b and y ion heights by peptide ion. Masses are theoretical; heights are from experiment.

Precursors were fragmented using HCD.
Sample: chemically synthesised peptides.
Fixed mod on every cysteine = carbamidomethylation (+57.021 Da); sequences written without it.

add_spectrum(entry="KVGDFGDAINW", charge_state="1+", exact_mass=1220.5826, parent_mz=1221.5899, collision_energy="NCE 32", mz=[903.457, 719.336, 790.373, 1017.500, 400.219, 547.287, 319.140, 604.309, 822.378, 285.192, 205.097], intensity=[100, 79, 79, 46, 30, 24, 18, 16, 11, 7, 5], ion=["b9", "b7", "b8", "b10", "b4", "b5", "y2", "b6", "y7", "b3", "y1"])

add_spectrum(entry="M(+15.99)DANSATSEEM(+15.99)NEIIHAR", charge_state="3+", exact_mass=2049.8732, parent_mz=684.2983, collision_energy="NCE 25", mz=[859.394, 894.913, 802.373, 263.070, 723.338, 758.857, 334.107, 672.814, 383.215, 496.299, 609.383, 952.426, 246.156, 448.150, 852.469, 175.119, 564.777, 629.298, 500.256, 535.182, 999.504, 1128.547, 738.426, 1344.621, 606.219, 903.369, 1257.589, 1445.669], intensity=[100, 82, 79, 74, 74, 71, 53, 45, 39, 39, 29, 29, 21, 21, 18, 13, 13, 13, 11, 11, 11, 11, 8, 8, 5, 3, 3, 3], ion=["y15++", "y16++", "y14++", "b2", "y12++", "y13++", "b3", "y11++", "y3", "y4", "y5", "y17++", "y2", "b4", "y7", "y1", "y9++", "y10++", "y8++", "b5", "y8", "y9", "y6", "y11", "b6", "b16++", "y10", "y12"])

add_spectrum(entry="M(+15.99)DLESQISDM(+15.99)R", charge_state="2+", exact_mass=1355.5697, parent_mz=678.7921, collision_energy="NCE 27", mz=[852.388, 376.154, 981.431, 263.070, 524.213, 637.297, 505.196, 322.154, 1094.515, 765.356, 437.181, 1209.542, 833.371, 592.228, 720.287, 175.119, 426.698, 547.761, 1035.430], intensity=[100, 80, 80, 74, 67, 40, 34, 30, 27, 25, 11, 11, 9, 8, 8, 6, 2, 2, 2], ion=["y7", "b3", "y8", "b2", "y4", "y5", "b4", "y2", "y9", "y6", "y3", "y10", "b7", "b5", "b6", "y1", "y7++", "y9++", "b9"])

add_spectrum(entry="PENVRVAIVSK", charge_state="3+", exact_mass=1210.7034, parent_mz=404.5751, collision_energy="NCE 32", mz=[383.714, 234.145, 879.505, 557.833, 766.421, 147.113, 493.311, 440.256, 333.213, 227.103, 298.661, 348.195, 341.146, 978.573, 695.383, 446.297, 517.334, 596.315, 436.290, 489.790, 772.504], intensity=[100, 90, 74, 69, 67, 58, 28, 26, 23, 20, 17, 17, 9, 8, 7, 5, 5, 5, 3, 2, 2], ion=["b7++", "y2", "b8", "y10++", "b7", "y1", "y9++", "b8++", "y3", "b2", "b5++", "b6++", "b3", "b9", "b6", "y4", "y5", "b5", "y8++", "b9++", "y7"])

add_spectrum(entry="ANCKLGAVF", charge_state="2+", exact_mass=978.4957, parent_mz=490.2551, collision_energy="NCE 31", mz=[166.086, 715.356, 186.087, 265.155, 794.423, 644.318, 346.118, 634.392, 814.424, 587.297], intensity=[100, 64, 18, 16, 15, 14, 13, 11, 11, 7], ion=["y1", "b7", "b2", "y2", "y7", "b6", "b3", "y6", "b8", "b5"])

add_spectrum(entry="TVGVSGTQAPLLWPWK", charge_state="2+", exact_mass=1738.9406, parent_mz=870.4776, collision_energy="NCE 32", mz=[430.245, 258.145, 201.123, 939.545, 616.324, 1383.742, 333.192, 1010.582, 1296.710, 729.408, 357.213, 1138.641, 147.113, 1239.688, 1539.832, 801.410, 444.245, 692.375, 842.492, 501.267], intensity=[100, 72, 42, 40, 38, 22, 17, 17, 10, 9, 8, 7, 5, 5, 5, 3, 2, 2, 2, 1], ion=["y3", "b3", "b2", "y7", "y4", "y12", "y2", "y8", "y11", "y5", "b4", "y9", "y1", "y10", "y14", "b9", "b5", "y12++", "y6", "b6"])

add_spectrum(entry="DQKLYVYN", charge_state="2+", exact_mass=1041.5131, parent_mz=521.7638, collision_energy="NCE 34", mz=[133.061, 296.124, 244.093, 747.404, 648.335, 485.272, 372.188, 799.435, 910.467, 395.193], intensity=[100, 38, 13, 12, 11, 10, 6, 4, 2, 1], ion=["y1", "y2", "b2", "b6", "b5", "b4", "b3", "y6", "b7", "y3"])

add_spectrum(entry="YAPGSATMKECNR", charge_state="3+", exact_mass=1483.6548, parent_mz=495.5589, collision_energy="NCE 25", mz=[625.784, 235.108, 577.258, 661.303, 548.747, 505.231, 578.235, 706.330], intensity=[100, 14, 12, 7, 5, 1, 1, 1], ion=["y11++", "b2", "y10++", "y12++", "y9++", "y8++", "y4", "y5"])

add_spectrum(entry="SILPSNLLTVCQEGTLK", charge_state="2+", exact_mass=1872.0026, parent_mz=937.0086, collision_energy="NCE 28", mz=[780.409, 1035.514, 836.951, 201.123, 1148.598, 835.398, 1559.810, 934.466, 314.207, 725.419, 1261.682, 418.266, 1462.757, 675.367, 1375.725, 147.113, 547.309, 838.503, 260.197, 361.245, 612.335, 939.551], intensity=[100, 42, 36, 32, 32, 27, 21, 16, 10, 8, 7, 6, 5, 4, 4, 3, 3, 3, 2, 2, 2, 1], ion=["y14++", "y9", "y15++", "b2", "y10", "y7", "y14", "y8", "b3", "b7", "y11", "y4", "y13", "y6", "y12", "y1", "y5", "b8", "y2", "y3", "b6", "b9"])

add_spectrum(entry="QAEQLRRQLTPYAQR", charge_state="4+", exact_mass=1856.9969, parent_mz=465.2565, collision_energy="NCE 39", mz=[374.215, 175.119, 634.331, 537.278, 303.178, 317.669, 375.216, 488.764, 577.320, 200.103, 553.641, 510.627, 329.146, 424.735, 441.749, 735.378, 976.521, 848.462, 467.941, 562.320, 726.389, 778.421, 865.476, 187.611, 505.778, 566.815], intensity=[100, 75, 54, 46, 27, 17, 16, 16, 15, 14, 10, 6, 5, 5, 5, 5, 5, 4, 2, 2, 2, 2, 2, 1, 1, 1], ion=["y3", "y1", "y5", "y4", "y2", "y5++", "b9+++", "y8++", "y14+++", "b2", "y13+++", "y12+++", "b3", "y7++", "b7++", "y6", "y8", "y7", "y11+++", "b9++", "b6", "b13++", "y14++", "y3++", "b8++", "y9++"])

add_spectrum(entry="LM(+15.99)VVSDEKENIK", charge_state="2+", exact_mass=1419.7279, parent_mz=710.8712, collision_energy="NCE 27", mz=[962.479, 261.127, 1160.616, 1061.547, 360.195, 580.812, 654.329, 459.264, 875.447, 147.113, 760.420, 374.240, 531.277, 631.377, 503.282, 1274.630, 1047.503, 260.197, 546.296, 661.323, 481.743, 637.818, 790.365], intensity=[100, 95, 84, 75, 67, 34, 31, 19, 18, 17, 14, 10, 10, 10, 8, 7, 6, 5, 3, 3, 2, 2, 2], ion=["y8", "b2", "y10", "y9", "b3", "y10++", "y11++", "b4", "y7", "y1", "y6", "y3", "y9++", "y5", "y4", "b11", "b9", "y2", "b5", "b6", "y8++", "b11++", "b7"])

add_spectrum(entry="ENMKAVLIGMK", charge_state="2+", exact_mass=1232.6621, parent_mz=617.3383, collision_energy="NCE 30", mz=[731.448, 147.113, 335.175, 244.093, 859.543, 552.817, 990.584, 660.411, 448.259, 561.343, 495.796, 278.153, 673.334, 956.523, 899.502, 430.275, 574.265, 375.133], intensity=[100, 60, 60, 52, 52, 37, 36, 30, 28, 25, 19, 18, 16, 12, 6, 5, 5, 4], ion=["y7", "y1", "y3", "b2", "y8", "y10++", "y9", "y6", "y4", "y5", "y9++", "y2", "b6", "b9", "b8", "y8++", "b5", "b3"])